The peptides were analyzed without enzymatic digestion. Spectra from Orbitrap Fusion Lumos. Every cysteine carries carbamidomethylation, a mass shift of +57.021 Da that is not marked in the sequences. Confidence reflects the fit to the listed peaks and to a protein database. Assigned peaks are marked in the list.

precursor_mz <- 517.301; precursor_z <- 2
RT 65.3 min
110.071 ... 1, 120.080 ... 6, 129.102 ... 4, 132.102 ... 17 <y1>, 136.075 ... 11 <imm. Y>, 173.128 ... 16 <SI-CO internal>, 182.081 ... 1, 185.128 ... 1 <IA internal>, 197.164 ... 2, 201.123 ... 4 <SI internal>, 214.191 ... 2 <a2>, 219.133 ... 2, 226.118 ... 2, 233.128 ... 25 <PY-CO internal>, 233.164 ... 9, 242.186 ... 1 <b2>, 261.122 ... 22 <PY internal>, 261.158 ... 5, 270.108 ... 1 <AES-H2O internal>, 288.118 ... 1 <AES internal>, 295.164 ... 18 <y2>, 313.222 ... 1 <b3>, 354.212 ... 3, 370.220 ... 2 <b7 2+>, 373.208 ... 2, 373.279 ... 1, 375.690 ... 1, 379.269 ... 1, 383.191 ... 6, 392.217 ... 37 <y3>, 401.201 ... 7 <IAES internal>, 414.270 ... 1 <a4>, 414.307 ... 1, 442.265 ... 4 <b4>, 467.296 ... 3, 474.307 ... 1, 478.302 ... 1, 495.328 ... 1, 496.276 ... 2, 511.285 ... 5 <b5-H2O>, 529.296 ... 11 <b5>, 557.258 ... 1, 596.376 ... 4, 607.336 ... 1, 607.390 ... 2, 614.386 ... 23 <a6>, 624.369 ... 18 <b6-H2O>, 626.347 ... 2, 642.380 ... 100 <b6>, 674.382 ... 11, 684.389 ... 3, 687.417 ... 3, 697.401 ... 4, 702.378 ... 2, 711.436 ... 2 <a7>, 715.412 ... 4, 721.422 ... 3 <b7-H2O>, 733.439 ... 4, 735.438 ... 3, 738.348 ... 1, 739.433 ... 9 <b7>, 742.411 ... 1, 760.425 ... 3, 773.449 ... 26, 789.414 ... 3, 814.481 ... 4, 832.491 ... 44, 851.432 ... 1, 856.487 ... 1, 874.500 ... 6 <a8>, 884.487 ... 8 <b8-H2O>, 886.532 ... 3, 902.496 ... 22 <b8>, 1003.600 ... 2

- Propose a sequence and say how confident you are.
  KIAESIPYL
Posterior probability: 0.99

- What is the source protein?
  Aspartyl/asparaginyl beta-hydroxylase (ASPH, Q12797, Homo sapiens), residues 503 to 511.